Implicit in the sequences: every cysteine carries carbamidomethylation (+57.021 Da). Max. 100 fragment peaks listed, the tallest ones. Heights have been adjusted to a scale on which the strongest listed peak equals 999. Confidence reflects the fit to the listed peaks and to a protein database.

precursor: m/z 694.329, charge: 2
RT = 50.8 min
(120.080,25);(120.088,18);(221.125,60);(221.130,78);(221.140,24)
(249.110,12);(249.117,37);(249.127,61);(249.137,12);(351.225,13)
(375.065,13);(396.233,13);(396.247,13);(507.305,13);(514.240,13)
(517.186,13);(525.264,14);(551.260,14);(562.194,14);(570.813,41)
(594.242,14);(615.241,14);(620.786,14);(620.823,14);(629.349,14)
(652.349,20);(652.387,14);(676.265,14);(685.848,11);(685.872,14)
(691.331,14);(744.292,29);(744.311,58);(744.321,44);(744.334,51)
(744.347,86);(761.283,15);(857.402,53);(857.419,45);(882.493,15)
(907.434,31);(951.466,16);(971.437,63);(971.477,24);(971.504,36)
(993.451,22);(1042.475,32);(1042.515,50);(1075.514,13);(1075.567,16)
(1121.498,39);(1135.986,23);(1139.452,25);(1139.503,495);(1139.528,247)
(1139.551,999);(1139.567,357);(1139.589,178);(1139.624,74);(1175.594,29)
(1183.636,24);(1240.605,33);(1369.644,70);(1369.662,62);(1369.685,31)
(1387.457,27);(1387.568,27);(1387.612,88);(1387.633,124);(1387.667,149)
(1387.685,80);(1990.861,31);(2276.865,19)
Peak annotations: y6+ (744.321); y7+ (857.402); y8+ (971.437); y9+ (1042.475); y10+ (1139.551); y11+ (1240.605); y11++ (620.786); b2+ (249.127); a2+ (221.130); PANIE internal (525.264); immonium F (120.080)
Peptide: FTPANIESM[Oxidation]FSK
Chance of being right: 99%
Monoisotopic mass: 1386.6490 Da | Cleavages seen: 6 of 11 | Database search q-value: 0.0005 | Observed mass: 1386.643 Da

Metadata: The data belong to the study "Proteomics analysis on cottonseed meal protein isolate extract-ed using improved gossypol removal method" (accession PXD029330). The sample comes from Gossypium hirsutum. Experimental condition: material: cottonseed meal protein isolate; treatment: gossypol removal (phosphoric acid in ethanol). The digestion used trypsin. What were the spectra measured on? TripleTOF 6600.